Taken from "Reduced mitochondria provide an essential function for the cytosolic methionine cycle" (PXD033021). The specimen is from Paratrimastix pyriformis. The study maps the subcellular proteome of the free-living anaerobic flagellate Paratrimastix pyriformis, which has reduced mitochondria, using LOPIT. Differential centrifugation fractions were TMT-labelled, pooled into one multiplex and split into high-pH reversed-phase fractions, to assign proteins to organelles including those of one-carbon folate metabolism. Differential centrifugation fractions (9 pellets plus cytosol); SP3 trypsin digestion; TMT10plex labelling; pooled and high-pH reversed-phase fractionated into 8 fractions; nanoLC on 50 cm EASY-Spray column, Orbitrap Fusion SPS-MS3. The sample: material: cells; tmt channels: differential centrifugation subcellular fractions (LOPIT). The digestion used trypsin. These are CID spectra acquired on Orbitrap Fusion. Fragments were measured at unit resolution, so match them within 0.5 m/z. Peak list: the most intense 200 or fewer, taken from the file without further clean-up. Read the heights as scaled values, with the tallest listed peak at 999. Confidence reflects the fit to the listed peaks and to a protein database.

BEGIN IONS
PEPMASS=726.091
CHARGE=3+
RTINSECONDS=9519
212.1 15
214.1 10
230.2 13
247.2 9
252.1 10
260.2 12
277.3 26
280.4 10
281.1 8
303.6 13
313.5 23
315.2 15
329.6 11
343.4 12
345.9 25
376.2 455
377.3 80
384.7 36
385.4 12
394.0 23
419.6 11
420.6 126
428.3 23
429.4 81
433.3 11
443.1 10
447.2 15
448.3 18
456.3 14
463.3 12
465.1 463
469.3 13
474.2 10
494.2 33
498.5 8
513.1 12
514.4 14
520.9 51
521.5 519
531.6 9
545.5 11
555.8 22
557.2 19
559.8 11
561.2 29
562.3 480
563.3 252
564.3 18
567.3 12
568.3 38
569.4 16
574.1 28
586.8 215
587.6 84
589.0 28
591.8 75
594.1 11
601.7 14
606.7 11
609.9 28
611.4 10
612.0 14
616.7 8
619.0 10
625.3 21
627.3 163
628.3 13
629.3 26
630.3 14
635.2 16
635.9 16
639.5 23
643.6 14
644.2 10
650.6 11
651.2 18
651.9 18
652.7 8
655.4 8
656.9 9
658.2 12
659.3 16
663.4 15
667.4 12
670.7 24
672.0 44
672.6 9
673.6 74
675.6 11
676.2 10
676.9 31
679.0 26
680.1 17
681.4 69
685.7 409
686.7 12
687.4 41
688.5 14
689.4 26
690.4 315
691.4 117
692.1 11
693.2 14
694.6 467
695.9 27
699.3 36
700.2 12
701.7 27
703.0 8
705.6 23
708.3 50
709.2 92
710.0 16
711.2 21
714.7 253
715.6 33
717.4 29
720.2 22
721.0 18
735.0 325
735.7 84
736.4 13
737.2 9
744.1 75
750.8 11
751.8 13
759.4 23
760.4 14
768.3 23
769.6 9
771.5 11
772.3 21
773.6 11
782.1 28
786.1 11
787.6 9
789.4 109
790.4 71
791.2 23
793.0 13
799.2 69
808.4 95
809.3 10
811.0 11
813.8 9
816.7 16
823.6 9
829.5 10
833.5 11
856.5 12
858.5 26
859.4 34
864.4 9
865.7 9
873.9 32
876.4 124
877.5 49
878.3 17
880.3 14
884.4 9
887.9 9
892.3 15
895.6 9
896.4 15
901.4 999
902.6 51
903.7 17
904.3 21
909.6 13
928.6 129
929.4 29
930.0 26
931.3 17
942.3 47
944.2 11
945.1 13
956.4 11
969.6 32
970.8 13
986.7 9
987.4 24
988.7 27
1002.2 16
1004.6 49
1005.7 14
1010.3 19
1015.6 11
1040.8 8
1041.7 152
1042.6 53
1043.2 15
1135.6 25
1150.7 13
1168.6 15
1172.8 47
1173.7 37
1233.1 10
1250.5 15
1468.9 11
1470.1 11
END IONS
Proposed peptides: {"[+229.1629]-ILTAASAALMQSVQWK[+229.1629]": 0.99}
Intensity explained: 60%
Backbone bonds with an ion: 10 of 15
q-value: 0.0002
Protein: CubicO group peptidase (PAPYR_524, A0ABQ8UTU1)
Location: 528-543
Protein's organism: Paratrimastix pyriformis
Observed mass: 2175.251 Da
Stretches of unproven order: I1-S6
Annotated peaks:
ion	m/z
y1	376.2
y1 iso1	377.3
a2	428.3
b7 2+	429.4
b8 2+	465.1
b9 2+	521.5
y2	562.3
b10 2+	586.8
b5-H2O	681.4
b12-H2O 2+	685.7
y3	690.4
y3 iso1	691.4
b12 2+	694.6
y10 2+	695.9
b13-H2O 2+	735.0
y4	789.4
y4 iso1	790.4
b14 2+	808.4
y5-H2O	858.5
y5-NH3	859.4
y5	876.4
y5 iso1	877.5
b15 2+	901.4
b8	928.6
y6	1004.6
y6 iso1	1005.7
b9	1041.7
b9 iso1	1042.6
y7	1135.6
b10	1172.8
b10 iso1	1173.7